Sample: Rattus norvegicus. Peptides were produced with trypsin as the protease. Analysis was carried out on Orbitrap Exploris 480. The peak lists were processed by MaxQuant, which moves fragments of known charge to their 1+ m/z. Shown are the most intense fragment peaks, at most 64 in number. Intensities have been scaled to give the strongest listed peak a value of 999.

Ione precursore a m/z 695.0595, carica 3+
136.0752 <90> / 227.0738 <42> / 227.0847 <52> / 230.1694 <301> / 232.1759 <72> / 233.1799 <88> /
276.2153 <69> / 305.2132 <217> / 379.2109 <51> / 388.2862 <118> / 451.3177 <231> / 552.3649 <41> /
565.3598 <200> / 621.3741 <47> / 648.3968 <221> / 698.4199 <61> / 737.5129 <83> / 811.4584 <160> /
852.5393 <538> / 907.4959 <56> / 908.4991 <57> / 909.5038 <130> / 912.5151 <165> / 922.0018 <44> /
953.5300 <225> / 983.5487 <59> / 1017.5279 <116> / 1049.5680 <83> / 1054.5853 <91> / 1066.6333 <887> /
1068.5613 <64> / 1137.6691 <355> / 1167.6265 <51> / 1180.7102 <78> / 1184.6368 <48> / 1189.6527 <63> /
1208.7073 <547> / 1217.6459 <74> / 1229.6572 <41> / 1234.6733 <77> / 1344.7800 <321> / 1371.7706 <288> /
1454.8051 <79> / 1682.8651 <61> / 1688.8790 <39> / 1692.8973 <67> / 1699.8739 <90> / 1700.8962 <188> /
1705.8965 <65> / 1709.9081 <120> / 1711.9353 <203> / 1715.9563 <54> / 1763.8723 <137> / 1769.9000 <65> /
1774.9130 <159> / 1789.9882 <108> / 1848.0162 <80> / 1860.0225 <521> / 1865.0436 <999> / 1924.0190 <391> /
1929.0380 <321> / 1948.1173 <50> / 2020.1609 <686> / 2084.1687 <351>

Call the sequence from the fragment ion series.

At charge 3+, a precursor m/z of 695.0595 gives a neutral mass of 2082.157 Da.

y series, C-terminal end first, starting from the mass of water plus a proton (19.018):
y1 451.3177: +432.2999 = K(+304.21)
y2 565.3598: +114.0421 = N
y ion 1017.5279: +452.1681 = an unassigned stretch
Intact peptide (MH+) less the final y ion: 1065.64 = an unassigned stretch

Reading the b ions from the N-terminus, with a proton (1.007) as the start:
b1 737.5129: +736.5056 = K(+304.21) with the terminal +304.21
b2 852.5393: +115.0264 = D
b4 1066.6333: +214.0940 = a gap consistent with D + V
b5 1137.6691: +71.0358 = A
b6 1208.7073: +71.0382 = A
b7 1371.7706: +163.0633 = Y
Between the last b ion and the whole peptide (MH+ - H2O): 693.38 = an unassigned stretch

Across the two ladders, b 1371.7706 to the complement of y 565.3598: 147.04 = M(+15.99)

What the steps support is (tmtpro)-K(tmtpro)D<214.0940>AAYM(ox)NK(tmtpro); they leave the rest open.

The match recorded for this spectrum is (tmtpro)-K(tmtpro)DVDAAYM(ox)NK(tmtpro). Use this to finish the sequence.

- VD: calculated 214.095, observed 214.0940
Total: 2082.160 Da calculated, 2082.157 Da from the precursor.

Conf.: very high
Peak assignments:
136.08	imm Y
305.21	intact tag
451.32	y1
565.36	y2
648.40	y3-CH4SO
737.51	b1
811.46	y4-CH4SO
852.54	b2
953.53	y6-CH4SO
1017.53	y6
1066.63	b4
1068.56	y7-CH4SO
1137.67	b5
1167.63	y8-CH4SO
1180.71	a6
1208.71	b6
1371.77	b7
1454.81	b8-CH4SO